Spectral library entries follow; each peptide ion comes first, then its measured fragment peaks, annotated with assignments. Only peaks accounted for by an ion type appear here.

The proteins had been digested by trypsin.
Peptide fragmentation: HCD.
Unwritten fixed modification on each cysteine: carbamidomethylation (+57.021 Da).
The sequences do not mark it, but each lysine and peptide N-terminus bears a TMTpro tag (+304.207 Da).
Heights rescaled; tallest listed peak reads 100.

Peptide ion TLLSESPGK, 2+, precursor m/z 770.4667
#1 ion 185.0925: 5 internal SP
#2 ion 305.2146: 27 cleaved tag
#3 ion 378.2676: 5 a_1
#4 ion 406.2624: 44 b_1
#5 ion 451.3205: 28 y_1
#6 ion 491.3518: 7 a_2
#7 ion 501.3359: 7 b_2-H2O
#8 ion 508.3413: 7 y_2
#9 ion 519.3469: 43 b_2
#10 ion 604.4371: 9 a_3
#11 ion 605.3947: 100 y_3
#12 ion 632.4308: 40 b_3
#13 ion 692.4266: 44 y_4
#14 ion 701.4530: 5 b_4-H2O
#15 ion 719.4632: 21 b_4
#16 ion 761.4613: 9 precursor-H2O^2
#17 ion 820.5099: 9 a_5
#18 ion 821.4682: 13 y_5
#19 ion 830.4943: 9 b_5-H2O
#20 ion 848.5057: 33 b_5
#21 ion 907.5444: 8 a_6
#22 ion 908.5017: 32 y_6
#23 ion 917.5284: 8 b_6-H2O
#24 ion 935.5377: 39 b_6
#25 ion 1021.5857: 14 y_7
#26 ion 1089.6166: 5 b_8
#27 ion 1134.6722: 11 y_8
Probability: 99%

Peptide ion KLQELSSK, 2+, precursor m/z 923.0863
#1 ion 305.2146: 44 cleaved tag
#2 ion 451.3203: 42 y_1
#3 ion 538.3525: 35 y_2
#4 ion 554.3557: 10 b_4^2
#5 ion 610.8970: 7 b_5^2
#6 ion 625.3843: 57 y_3
#7 ion 709.5223: 17 a_1
#8 ion 737.5169: 100 b_1
#9 ion 738.4667: 34 y_4
#10 ion 822.6038: 8 a_2
#11 ion 850.6013: 43 b_2
#12 ion 867.5107: 24 y_5
#13 ion 914.0793: 20 precursor-H2O^2
#14 ion 950.6652: 6 a_3
#15 ion 978.5500: 9 y_6-NH3
#16 ion 978.6602: 41 b_3
#17 ion 995.5737: 25 y_6
#18 ion 1079.7075: 11 a_4
#19 ion 1107.7028: 67 b_4
#20 ion 1108.6493: 50 y_7
#21 ion 1192.7980: 10 a_5
#22 ion 1220.7883: 47 b_5
#23 ion 1307.8201: 25 b_6
#24 ion 1376.8440: 8 b_7-H2O
#25 ion 1394.8480: 15 b_7
Probability: 99%

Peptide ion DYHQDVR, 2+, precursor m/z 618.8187
#1 ion 110.0717: 9 immonium H
#2 ion 136.0759: 3 immonium Y
#3 ion 158.0926: 4 y_1-NH3
#4 ion 175.1191: 26 y_1
#5 ion 257.1610: 5 y_2-NH3
#6 ion 274.1874: 100 y_2
#7 ion 305.2144: 7 cleaved tag
#8 ion 389.2154: 3 y_3
#9 ion 420.2416: 17 b_1
#10 ion 424.7151: 3 b_4^2
#11 ion 482.2288: 10 b_5^2
#12 ion 544.2159: 4 internal YHQD
#13 ion 555.3080: 3 a_2
#14 ion 583.3051: 8 b_2
#15 ion 654.3326: 3 y_5
#16 ion 692.3690: 4 a_3
#17 ion 720.3610: 8 b_3
#18 ion 817.3954: 34 y_6
#19 ion 848.4211: 3 b_4
#20 ion 963.4500: 19 b_5
Probability: 99%

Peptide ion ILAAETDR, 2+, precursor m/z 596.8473
#1 ion 102.0554: 5 immonium E
#2 ion 112.0873: 8 immonium R-NH3
#3 ion 157.1085: 2 y_1-H2O
#4 ion 158.0925: 11 y_1-NH3
#5 ion 175.1190: 100 y_1
#6 ion 185.1285: 2 internal LA
#7 ion 201.0871: 4 internal AE
#8 ion 217.0820: 4 internal TD
#9 ion 256.1657: 2 internal LAA
#10 ion 272.1237: 2 internal AAE
#11 ion 273.1194: 10 y_2-NH3
#12 ion 290.1459: 5 y_2
#13 ion 305.2144: 14 cleaved tag
#14 ion 374.1671: 8 y_3-NH3
#15 ion 385.2078: 3 internal LAAE
#16 ion 390.3036: 14 a_1
#17 ion 391.1936: 27 y_3
#18 ion 418.2986: 30 b_1
#19 ion 520.2369: 3 y_4
#20 ion 531.3831: 18 b_2
#21 ion 574.2470: 2 y_5-NH3
#22 ion 587.8417: 3 precursor-H2O^2
#23 ion 591.2738: 5 y_5
#24 ion 602.4199: 24 b_3
#25 ion 645.2833: 3 y_6-NH3
#26 ion 662.3106: 11 y_6
#27 ion 673.4567: 17 b_4
#28 ion 758.3702: 3 y_7-NH3
#29 ion 775.3947: 20 y_7
#30 ion 802.4994: 13 b_5
Probability: 99%